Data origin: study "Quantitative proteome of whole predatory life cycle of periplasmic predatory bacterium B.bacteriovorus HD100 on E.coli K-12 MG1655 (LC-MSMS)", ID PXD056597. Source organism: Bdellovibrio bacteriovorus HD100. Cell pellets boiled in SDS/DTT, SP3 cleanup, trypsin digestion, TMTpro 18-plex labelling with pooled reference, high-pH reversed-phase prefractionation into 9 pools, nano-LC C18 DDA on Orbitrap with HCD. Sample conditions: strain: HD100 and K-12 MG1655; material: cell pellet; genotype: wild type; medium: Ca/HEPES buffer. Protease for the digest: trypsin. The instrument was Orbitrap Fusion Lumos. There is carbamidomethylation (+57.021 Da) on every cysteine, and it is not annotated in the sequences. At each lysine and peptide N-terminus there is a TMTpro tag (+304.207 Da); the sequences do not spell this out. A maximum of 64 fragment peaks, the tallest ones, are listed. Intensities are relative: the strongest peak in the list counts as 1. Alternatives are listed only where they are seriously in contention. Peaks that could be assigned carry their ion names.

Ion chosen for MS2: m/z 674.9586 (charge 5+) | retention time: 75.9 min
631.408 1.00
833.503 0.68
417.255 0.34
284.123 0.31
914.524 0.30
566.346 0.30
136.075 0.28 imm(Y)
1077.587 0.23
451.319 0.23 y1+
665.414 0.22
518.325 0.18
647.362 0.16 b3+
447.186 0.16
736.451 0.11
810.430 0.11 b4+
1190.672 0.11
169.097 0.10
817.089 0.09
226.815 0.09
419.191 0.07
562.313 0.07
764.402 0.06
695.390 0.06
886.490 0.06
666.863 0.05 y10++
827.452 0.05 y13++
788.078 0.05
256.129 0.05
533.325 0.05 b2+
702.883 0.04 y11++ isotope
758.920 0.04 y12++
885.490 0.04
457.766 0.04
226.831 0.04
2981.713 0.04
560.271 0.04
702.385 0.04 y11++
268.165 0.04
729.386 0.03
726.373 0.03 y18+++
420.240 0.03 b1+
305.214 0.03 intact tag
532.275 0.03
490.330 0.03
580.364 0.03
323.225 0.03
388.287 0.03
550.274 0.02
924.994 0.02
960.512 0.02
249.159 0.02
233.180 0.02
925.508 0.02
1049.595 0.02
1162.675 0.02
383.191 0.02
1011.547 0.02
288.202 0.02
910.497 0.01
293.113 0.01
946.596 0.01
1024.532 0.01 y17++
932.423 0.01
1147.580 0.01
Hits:
1) DINYLSALEEAGHHIAPAARDEAGNK: 90%
PTMs: only the fixed ones | Elemental formula: C134[13C]14H234N38[15N]4O47 | Theoretical neutral mass: 3369.7563 Da | Precursor mass error: +0.1 ppm | Source protein: DNA-directed RNA polymerase subunit beta (rpoB, Q6MJ09) | Position in protein: 625-650 | Organism: Bdellovibrio bacteriovorus
Likely also present: GGVIPGEYIPAVDK (3+), giving 518.325: b3+; 566.346: y2+; 631.408: b4+; 665.414: y3+; 736.451: y4+; 833.503: y5+; 914.524: b7+; 1077.587: b8+; 1190.672: b9+